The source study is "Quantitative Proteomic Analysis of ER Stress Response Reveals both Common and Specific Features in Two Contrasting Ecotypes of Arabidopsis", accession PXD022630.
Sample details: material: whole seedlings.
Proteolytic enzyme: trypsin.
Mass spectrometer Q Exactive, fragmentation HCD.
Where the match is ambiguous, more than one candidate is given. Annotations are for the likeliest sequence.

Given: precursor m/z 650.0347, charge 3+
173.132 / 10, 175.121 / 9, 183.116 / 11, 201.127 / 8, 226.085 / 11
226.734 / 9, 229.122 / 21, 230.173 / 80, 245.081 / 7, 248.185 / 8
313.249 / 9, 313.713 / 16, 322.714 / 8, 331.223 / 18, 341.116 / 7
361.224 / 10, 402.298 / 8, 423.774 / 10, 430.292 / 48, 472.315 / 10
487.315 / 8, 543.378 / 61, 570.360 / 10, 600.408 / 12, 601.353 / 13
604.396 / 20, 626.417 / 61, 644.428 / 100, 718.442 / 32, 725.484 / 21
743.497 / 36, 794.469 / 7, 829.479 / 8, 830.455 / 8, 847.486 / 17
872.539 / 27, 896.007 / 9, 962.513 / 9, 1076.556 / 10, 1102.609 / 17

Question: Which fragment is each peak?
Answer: {"int TV-CO": 173.13, "int TV-H2O": 183.12, "int TV": 201.13, "y2-H2O": 229.12, "tag ion": 230.17, "int DE": 245.08, "b1": 331.22, "a2": 402.30, "b2": 430.29, "int NK(+229.16)": 472.32, "int K(+229.16)E": 487.32, "b3": 543.38, "int ENK(+229.16)": 601.35, "y3": 604.40, "b4-H2O": 626.42, "b4": 644.43, "y4": 718.44, "b5-H2O": 725.48, "b5": 743.50, "y5-H2O": 829.48, "y5-NH3": 830.46, "y5": 847.49, "b6": 872.54, "y6": 962.51, "y7": 1076.56}

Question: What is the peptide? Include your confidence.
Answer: (+229.16)-TVITVENDENK(+229.16)EV
Certainty: 99%

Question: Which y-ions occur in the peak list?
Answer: y3, y4, y5, y6 and y7.

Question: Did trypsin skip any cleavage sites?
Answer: After K11; 1 in total.

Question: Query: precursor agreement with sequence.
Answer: Theory gives m/z 650.0262; the error is then +13.1 ppm.

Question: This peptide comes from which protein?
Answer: (thale cress) hypothetical protein (AXX17_At5g47010, A0A178UKU8), residues 157 to 169.